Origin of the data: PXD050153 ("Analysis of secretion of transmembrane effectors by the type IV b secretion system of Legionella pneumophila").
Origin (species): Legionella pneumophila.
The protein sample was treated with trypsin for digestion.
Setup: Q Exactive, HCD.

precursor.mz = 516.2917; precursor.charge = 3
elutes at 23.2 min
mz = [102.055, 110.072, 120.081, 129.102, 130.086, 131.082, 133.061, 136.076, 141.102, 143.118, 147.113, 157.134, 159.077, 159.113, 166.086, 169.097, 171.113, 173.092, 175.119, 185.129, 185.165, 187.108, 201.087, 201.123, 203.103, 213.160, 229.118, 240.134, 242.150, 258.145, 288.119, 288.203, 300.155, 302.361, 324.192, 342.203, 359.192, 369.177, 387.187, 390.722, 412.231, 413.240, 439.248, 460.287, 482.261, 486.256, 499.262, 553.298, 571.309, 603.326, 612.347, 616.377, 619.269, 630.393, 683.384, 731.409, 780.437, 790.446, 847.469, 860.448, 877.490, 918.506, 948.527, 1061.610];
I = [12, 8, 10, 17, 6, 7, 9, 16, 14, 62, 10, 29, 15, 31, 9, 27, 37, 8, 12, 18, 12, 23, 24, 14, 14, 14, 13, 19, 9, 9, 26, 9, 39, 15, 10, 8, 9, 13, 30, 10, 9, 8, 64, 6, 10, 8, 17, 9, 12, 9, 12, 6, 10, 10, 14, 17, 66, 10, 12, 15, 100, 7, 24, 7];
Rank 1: VSAEVLAPPAISHQK (prob. 0.65); VSAEVLAPPALSHQK (prob. 0.35)
Neutral mass: 1545.853 Da
Fragment ions (top candidate): y8+ 877.490; y7+ 780.437; y8++ 439.248; int. AEV 300.155; a2+ 159.113; b4+ 387.187; int. LA-CO 157.134; b2-H2O+ 169.097; int. SAE 288.119; int. AE 201.087; y9+ 948.527; b2+ 187.108; b3-H2O+ 240.134; int. LA 185.129; y1-H2O+ 129.102; y4+ 499.262; int. SA 159.077; int. VL 213.160; int. IS 201.123; y6+ 683.384; b4-H2O+ 369.177; int. EV 229.118; int. VL-CO 185.165; immonium E 102.055; y5+ 612.347; int. EVL-H2O 324.192; y1+ 147.113; y7++ 390.722; b3+ 258.145; int. PPAISH 603.326; y3+ 412.231; a4+ 359.192; immonium H 110.072; int. AE-CO 173.092; int. AEVL 413.240; b5+ 486.256; int. EVL 342.203; y10+ 1061.610; int. SA-CO 131.082; y1-NH3+ 130.086